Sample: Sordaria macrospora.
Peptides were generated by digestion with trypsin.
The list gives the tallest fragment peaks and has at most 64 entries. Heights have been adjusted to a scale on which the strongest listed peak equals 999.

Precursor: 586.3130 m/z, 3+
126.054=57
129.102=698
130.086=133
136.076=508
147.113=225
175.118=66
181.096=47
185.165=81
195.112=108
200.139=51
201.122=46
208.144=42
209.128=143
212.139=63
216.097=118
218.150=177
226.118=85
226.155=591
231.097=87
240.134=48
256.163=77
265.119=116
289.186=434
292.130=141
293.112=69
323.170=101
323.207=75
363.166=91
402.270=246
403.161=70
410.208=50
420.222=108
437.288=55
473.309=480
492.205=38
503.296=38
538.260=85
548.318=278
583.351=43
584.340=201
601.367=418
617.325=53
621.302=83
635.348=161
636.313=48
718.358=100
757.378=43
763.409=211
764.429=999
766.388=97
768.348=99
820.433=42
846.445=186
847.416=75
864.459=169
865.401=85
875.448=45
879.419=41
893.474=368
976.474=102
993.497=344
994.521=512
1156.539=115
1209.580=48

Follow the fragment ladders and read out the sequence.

Neutral mass 1755.917 Da (precursor m/z 586.3130, 3+).

The y series goes from the C-terminus, and its starting value is water plus a proton (19.018):
y1 147.113: +128.095 = K
y2 218.150: +71.037 = A
y3 289.186: +71.036 = A
y4 402.270: +113.084 = L/I
y5 473.309: +71.039 = A
y6 601.367: +128.058 = Q
y7 764.429: +163.062 = Y
y8 893.474: +129.045 = E
y9 994.521: +101.047 = T
Remaining mass between the last y ion and MH+: 762.40 = an unassigned stretch

Stepping through the b ions from the N-terminus, beginning from a proton (1.007):
b2 226.155: +225.148 = a gap that could be K + P
b3 323.207: +97.052 = P
b5 548.318: +225.111 = a gap that could be P + Q
b6 635.348: +87.030 = S
b7 763.409: +128.061 = Q
b8 864.459: +101.050 = T
b9 993.497: +129.038 = E

Together the steps give {225.148}P{225.111}SQTEYQALAAK, with each open stretch written as its mass. L stands for leucine or isoleucine, which have the same mass.

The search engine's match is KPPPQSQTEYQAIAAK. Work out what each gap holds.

225.148: KP, 225.148 by calculation
225.111: PQ, 225.111 by calculation
Peptide mass: 1755.916 Da (calculated).

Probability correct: 99%
Fragment annotation: 764.429 (y7), 129.102 (y1-H2O), 226.155 (b2), 994.521 (y9), 136.076 (immonium Y), 473.309 (y5), 289.186 (y3), 601.367 (y6), 893.474 (y8), 993.497 (b9), 548.318 (b5), 402.270 (y4), 147.113 (y1), 763.409 (b7), 584.340 (y6-NH3), 846.445 (b8-H2O), 218.150 (y2), 864.459 (b8), 635.348 (b6), 209.128 (b2-NH3), 292.130 (internal YQ), 130.086 (y1-NH3), 216.097 (internal QS), 265.119 (internal EY-CO), 195.112 (internal PP), 420.222 (internal PPPQ), 976.474 (b9-NH3), 323.170 (internal PPQ), 766.388 (y14²⁺), 363.166 (internal YQA), 231.097 (internal TE), 538.260 (internal PPQSQ), 226.118 (internal PQ), 256.163 (internal AIA), 323.207 (b3), 293.112 (internal EY), 200.139 (y2-H2O), 201.122 (y2-NH3), 757.378 (y14-H2O²⁺), 208.144 (b2-H2O), 492.205 (internal EYQA)